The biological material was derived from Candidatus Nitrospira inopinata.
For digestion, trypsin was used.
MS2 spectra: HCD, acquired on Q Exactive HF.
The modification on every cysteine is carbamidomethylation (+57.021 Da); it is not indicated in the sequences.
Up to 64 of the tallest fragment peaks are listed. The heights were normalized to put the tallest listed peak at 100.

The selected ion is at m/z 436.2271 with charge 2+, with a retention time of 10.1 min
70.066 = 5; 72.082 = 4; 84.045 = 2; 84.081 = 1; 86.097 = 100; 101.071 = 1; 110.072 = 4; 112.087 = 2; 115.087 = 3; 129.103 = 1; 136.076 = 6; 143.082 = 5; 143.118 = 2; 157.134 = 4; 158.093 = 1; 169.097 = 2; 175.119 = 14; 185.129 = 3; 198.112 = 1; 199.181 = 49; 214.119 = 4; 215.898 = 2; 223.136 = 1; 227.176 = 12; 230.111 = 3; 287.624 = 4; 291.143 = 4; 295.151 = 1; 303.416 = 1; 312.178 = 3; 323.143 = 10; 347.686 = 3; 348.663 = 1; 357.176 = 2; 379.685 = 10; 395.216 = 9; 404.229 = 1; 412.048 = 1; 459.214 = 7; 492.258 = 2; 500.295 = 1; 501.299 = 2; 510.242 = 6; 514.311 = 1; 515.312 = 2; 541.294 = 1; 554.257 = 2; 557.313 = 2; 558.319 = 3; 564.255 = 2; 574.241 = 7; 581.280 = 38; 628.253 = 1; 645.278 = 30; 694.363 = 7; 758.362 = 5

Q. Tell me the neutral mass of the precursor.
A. 870.440 Da, from (m/z − 1.00728) × 2.

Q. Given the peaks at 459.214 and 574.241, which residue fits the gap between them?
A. The spacing of 115.027 matches aspartate (D), whose residue mass is 115.027.

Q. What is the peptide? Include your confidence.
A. {"LLADM(+15.99)HR": "99%"}

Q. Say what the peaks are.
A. {"imm(L/I)": 86.097, "a2": 199.181, "y5-CH4SO": 581.280, "y5": 645.278, "y1": 175.119, "b2": 227.176, "y5²⁺": 323.143, "y6²⁺": 379.685, "y3-CH4SO": 395.216, "y3": 459.214, "y4": 574.241, "y6-CH4SO": 694.363, "y4-CH4SO": 510.242, "y6": 758.362, "y5-CH4SO²⁺": 291.143, "imm(H)": 110.072, "y4²⁺": 287.624, "internal-LA-CO": 157.134, "y2": 312.178, "internal-LA": 185.129, "y6-CH4SO²⁺": 347.686, "imm(R-NH3)": 112.087, "y5-NH3": 628.253, "p-CH4SO²⁺": 404.229, "y1-NH3": 158.093, "y2-NH3": 295.151}

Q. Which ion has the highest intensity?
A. m/z: 86.097 | Ion: imm(L/I) | Description: the immonium ion of leucine or isoleucine

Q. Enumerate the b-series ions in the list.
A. b2.